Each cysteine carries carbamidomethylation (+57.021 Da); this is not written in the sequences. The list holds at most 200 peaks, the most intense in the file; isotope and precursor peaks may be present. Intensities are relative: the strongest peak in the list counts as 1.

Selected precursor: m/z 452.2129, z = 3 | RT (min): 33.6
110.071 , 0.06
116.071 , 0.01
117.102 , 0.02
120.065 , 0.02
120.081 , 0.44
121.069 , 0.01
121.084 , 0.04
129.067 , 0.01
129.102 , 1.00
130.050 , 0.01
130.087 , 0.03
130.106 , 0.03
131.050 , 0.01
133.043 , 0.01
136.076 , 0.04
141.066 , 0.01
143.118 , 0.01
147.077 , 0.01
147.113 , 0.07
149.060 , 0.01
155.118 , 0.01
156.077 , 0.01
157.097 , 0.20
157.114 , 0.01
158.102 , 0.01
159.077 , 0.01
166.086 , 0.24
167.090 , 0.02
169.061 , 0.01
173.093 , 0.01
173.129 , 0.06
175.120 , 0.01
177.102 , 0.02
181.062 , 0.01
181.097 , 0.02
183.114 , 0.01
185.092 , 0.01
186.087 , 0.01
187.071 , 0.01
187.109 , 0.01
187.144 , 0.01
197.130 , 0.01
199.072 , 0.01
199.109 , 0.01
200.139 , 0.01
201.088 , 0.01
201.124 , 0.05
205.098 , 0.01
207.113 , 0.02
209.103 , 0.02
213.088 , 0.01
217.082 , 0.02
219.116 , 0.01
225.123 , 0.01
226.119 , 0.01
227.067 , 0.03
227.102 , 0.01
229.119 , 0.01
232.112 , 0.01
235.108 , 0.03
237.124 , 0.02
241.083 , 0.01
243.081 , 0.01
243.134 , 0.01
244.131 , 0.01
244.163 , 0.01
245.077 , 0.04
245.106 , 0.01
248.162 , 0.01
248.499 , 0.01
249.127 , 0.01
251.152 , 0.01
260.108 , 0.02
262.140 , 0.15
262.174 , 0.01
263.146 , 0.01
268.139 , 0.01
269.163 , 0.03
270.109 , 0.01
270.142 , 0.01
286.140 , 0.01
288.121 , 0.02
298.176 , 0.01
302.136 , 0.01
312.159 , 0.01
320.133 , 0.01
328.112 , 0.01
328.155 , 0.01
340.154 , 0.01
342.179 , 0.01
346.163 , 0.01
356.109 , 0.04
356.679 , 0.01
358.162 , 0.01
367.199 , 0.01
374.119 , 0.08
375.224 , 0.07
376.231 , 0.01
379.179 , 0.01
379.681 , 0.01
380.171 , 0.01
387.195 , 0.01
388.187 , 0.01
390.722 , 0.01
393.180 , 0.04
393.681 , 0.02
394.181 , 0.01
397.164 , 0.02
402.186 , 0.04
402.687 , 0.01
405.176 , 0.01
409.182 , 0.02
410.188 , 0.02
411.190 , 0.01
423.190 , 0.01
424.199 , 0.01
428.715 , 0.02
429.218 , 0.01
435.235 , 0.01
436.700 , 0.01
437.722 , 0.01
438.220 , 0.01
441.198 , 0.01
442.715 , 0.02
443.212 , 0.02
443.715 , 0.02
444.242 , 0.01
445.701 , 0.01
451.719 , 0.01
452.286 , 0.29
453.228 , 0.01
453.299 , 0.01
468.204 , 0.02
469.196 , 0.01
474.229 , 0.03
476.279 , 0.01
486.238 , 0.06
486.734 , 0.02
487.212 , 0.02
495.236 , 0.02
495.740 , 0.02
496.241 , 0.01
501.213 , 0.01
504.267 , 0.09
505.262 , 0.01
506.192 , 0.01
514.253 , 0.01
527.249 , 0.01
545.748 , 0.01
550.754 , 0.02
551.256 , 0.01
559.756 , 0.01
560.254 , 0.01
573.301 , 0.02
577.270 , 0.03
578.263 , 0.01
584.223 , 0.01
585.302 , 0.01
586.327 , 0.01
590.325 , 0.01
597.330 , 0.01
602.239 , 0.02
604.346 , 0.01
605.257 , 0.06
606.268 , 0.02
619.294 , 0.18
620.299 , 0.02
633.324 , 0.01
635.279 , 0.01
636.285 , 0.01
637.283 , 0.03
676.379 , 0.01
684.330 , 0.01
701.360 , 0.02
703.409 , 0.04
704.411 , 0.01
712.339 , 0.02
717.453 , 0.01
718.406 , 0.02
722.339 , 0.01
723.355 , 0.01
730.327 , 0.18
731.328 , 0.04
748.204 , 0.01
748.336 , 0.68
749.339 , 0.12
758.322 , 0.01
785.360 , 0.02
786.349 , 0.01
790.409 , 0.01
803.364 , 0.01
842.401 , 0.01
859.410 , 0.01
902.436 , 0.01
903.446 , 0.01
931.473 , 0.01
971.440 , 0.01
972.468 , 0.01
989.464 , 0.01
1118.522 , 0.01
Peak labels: 110.071 = immonium H; 120.081 = immonium F; 121.084 = immonium F iso1; 133.043 = immonium C(cam); 166.086 = y1; 167.090 = y1 iso1; 219.116 = y2-H2O; 232.112 = a2; 237.124 = y2; 260.108 = b2; 270.109 = internal-SEA-H2O; 288.121 = internal-SEA; 298.176 = internal-PTV; 346.163 = internal-HAH; 393.180 = b7-H2O 2+; 393.681 = b7-H2O 2+ iso1; 394.181 = b7-H2O 2+ iso2; 397.164 = b3; 402.186 = b7 2+; 402.687 = b7 2+ iso1; 435.235 = internal-HPTV; 442.715 = b8-H2O 2+; 443.212 = b8-H2O 2+ iso1; 443.715 = b8-H2O 2+ iso2; 468.204 = b4; 495.236 = b9 2+; 495.740 = b9 2+ iso1; 496.241 = b9 2+ iso2; 506.192 = internal-CHAH; 514.253 = internal-PTVSE; 550.754 = b10-H2O 2+; 551.256 = b10-H2O 2+ iso1; 559.756 = b10 2+; 560.254 = b10 2+ iso1; 577.270 = a5; 605.257 = b5; 785.360 = b7-H2O; 803.364 = b7; 902.436 = b8; 903.446 = b8 iso1; 989.464 = b9
Sequences that fit:
1) VCHAHPTVSEAF | 95%
Mods: only the fixed ones
Share of listed intensity explained: 22%
Cleavages seen: 9 of 11
Source protein: Dihydrolipoyl dehydrogenase (dldh, Q803L1)
Protein positions: 481-492
Protein's organism: Danio rerio
Observed mass: 1353.617 Da
Specificity: one end was not made by the enzyme

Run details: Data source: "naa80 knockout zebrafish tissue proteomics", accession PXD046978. Sample: Danio rerio. Zebrafish carrying CRISPR knockout alleles of naa80, the actin N-terminal acetyltransferase, were used to test whether Naa80 acetylates actins in vivo. Skeletal muscle, heart and gut from wild-type, heterozygous and homozygous (two allele) adult fish were analysed by shotgun proteomics to read actin N-terminal acetylation status. Conditions of this sample: material: gut; genotype: wild type. Cleavage enzyme: trypsin. Setup: Orbitrap Exploris 480, HCD.